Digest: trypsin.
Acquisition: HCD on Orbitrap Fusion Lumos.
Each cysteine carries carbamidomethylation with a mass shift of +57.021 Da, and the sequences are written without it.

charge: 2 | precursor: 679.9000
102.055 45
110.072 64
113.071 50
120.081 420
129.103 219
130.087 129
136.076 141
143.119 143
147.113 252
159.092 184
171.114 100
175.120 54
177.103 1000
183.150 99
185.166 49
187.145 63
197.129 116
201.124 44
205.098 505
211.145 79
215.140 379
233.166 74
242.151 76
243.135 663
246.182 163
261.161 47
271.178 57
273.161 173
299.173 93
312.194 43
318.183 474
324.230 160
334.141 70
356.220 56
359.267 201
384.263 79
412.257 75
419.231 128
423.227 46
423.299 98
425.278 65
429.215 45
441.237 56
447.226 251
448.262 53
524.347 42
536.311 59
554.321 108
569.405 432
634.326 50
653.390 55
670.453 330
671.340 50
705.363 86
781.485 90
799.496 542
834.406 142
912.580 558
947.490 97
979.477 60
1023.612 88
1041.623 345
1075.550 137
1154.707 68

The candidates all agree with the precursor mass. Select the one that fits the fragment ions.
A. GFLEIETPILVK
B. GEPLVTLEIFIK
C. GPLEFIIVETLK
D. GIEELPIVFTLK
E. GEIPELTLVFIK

The answer is A. Count of matched b and y ions: 12 for A, 1 for B, 1 for C, 2 for D and 1 for E.

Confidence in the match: firm, 99%
Assignments:
mz,ion
177.103,a2
243.135,int. LE
912.580,y8
799.496,y7
205.098,b2
318.183,b3
569.405,y5
120.081,imm. F
215.140,int. LE-CO
1041.623,y9
670.453,y6
147.113,y1
447.226,b4
129.103,y1-H2O
359.267,y3
246.182,y2
324.230,int. PIL
130.087,y1-NH3
419.231,a4
183.150,int. PI-CO
423.299,int. PILV
781.485,y7-H2O
1023.612,y9-H2O
211.145,int. PI
233.166,int. FL-CO
1154.707,y10
425.278,int. TPIL
356.220,int. LEI
441.237,int. IETP
671.340,b6-H2O
261.161,int. FL
102.055,imm. E
429.215,b4-H2O
312.194,int. TPI